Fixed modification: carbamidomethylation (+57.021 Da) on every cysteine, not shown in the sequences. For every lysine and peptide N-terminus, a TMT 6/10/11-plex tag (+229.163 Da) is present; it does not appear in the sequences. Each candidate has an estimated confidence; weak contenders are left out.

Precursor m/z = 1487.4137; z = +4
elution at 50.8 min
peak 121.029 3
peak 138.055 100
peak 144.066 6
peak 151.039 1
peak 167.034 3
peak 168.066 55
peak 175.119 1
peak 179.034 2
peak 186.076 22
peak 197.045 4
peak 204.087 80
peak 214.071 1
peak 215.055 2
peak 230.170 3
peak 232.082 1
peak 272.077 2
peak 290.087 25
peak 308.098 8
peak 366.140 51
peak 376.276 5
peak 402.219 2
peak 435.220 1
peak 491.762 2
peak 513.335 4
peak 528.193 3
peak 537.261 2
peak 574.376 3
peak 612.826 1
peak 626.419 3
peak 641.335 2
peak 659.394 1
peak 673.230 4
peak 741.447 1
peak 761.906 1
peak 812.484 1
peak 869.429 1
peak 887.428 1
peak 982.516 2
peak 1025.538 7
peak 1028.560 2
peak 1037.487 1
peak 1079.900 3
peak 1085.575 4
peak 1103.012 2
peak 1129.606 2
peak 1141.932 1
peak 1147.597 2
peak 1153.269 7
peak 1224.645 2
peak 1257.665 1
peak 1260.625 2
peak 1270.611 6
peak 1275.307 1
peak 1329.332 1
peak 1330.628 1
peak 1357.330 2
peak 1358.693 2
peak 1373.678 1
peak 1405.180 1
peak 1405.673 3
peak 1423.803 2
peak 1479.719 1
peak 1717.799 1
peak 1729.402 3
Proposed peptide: GDTHTQILEGLQFNLTQTSEADIHK plus an N-glycan near 2691 Da; its composition is open, taking the precursor as the M+1 isotope peak (confidence 0.90)
Fragment annotation:
m/z 138.055: oxonium HexNAc fragment
m/z 144.066: oxonium HexNAc fragment
m/z 168.066: oxonium HexNAc-2H2O
m/z 186.076: oxonium HexNAc-H2O
m/z 204.087: oxonium HexNAc
m/z 230.170: tag ion
m/z 290.087: oxonium NeuGc-H2O
m/z 308.098: oxonium NeuGc
m/z 366.140: oxonium HexHexNAc
m/z 376.276: y1
m/z 402.219: b2
m/z 435.220: b6++
m/z 491.762: b7++
m/z 513.335: y2
m/z 528.193: oxonium Hex2HexNAc
m/z 612.826: b9++
m/z 626.419: y3
m/z 641.335: b10++
m/z 741.447: y4
m/z 761.906: b12++
m/z 812.484: y5
m/z 869.429: b6
m/z 982.516: b7
m/z 1028.560: y7
m/z 1085.575: Y0+++
m/z 1129.606: y8
m/z 1153.269: Y1+++
m/z 1224.645: b9
m/z 1257.665: y9
m/z 1729.402: Y1++

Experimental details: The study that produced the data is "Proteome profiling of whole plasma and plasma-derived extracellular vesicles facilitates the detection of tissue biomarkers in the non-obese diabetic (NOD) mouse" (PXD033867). Taxon: Mus musculus. The sample: strain: NOD; fraction: HiRIEF fraction 02. The sample was digested using trypsin. Recorded with HCD fragmentation (instrument: Q Exactive HF).